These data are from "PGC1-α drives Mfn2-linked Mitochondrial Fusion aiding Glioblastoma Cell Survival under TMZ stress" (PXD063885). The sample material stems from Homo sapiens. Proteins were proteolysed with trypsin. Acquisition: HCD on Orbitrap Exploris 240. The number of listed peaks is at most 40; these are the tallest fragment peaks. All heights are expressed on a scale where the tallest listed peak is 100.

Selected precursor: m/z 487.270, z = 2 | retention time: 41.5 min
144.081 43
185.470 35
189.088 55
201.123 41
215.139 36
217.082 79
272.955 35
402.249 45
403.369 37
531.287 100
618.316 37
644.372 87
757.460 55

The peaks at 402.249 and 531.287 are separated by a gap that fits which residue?
Gap of 129.038 observed, consistent with residue mass 129.043 for glutamate (E).

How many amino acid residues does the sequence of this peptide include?
8 residues long.

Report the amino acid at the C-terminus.
That is arginine (R).

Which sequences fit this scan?
1. SEIIELNR (very high)

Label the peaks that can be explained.
531.287 = y(4); 644.372 = y(5); 217.082 = b(2); 757.460 = y(6); 189.088 = a(2); 402.249 = y(3)

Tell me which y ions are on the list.
y3, y4, y5 and y6.